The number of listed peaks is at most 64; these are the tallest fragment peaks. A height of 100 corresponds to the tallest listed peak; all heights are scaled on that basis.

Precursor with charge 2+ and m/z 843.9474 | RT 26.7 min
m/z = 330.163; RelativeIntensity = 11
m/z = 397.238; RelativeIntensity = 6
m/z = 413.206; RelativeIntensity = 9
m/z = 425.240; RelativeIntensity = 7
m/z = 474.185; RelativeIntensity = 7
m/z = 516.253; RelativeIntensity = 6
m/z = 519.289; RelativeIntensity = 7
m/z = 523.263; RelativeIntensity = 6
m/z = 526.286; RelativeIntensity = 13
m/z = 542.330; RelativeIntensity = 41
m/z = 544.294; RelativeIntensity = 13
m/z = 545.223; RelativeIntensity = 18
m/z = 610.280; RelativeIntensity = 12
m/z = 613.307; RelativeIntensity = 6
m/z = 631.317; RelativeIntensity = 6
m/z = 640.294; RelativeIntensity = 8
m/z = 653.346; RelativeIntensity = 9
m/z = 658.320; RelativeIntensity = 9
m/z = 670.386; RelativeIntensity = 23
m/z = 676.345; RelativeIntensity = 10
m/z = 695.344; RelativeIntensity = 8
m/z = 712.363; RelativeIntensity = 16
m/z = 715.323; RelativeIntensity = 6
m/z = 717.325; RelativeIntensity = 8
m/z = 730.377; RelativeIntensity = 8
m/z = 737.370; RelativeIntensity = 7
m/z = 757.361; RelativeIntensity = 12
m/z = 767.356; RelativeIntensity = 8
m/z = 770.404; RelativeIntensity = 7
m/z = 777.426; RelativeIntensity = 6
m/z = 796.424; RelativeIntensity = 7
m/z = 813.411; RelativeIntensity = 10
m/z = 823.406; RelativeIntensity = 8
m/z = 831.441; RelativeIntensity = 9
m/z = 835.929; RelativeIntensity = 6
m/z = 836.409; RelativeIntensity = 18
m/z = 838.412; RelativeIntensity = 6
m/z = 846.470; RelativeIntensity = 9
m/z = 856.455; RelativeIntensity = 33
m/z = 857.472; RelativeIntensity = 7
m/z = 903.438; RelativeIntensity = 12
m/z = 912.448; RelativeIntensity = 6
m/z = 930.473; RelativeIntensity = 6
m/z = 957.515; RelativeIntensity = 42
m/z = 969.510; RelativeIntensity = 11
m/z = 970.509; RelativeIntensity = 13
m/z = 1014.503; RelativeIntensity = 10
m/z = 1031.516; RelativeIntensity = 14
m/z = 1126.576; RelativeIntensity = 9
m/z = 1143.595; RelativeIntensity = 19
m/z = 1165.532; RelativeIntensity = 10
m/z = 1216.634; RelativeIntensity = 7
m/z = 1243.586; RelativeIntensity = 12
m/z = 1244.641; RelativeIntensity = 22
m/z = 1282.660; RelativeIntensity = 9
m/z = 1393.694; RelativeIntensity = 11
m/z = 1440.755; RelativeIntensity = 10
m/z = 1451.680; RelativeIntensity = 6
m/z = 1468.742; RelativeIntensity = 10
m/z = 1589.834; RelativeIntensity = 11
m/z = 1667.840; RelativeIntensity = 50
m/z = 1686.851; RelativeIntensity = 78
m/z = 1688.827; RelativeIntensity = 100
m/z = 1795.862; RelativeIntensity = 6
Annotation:
542.330	y6
670.386	y7 +Q
957.515	y9 +TW
1143.595	y10 +W
1244.641	y11 +T
330.163	b3 +LDT
544.294	b5 +IT
730.377	b6 +W
1126.576	y10-NH3
1440.755	y13-H2O
425.240	b4-H2O
526.286	b5-H2O
712.363	b6-H2O
813.411	b7-H2O
Proposed peptides:
1. LDTITWTWQGPGALK [very high, 99%]
Monoisotopic mass: 1685.8777 Da
Bonds covered: 6 of 14
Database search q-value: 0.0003
Protein: Lysophosphatidylcholine acyltransferase 1 (Lpcat1, Q3TFD2)
Precursor neutral mass: 1685.880 Da
Order not fixed by the main ion series: L1-T3, T7-W8, G10-K15

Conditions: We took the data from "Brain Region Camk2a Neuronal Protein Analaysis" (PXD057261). Material from Mus musculus was analysed. The sample: extract: BONCAT-labelled protein enrichment (DBCO beads). Protease for the digest: trypsin. Spectra from timsTOF Pro.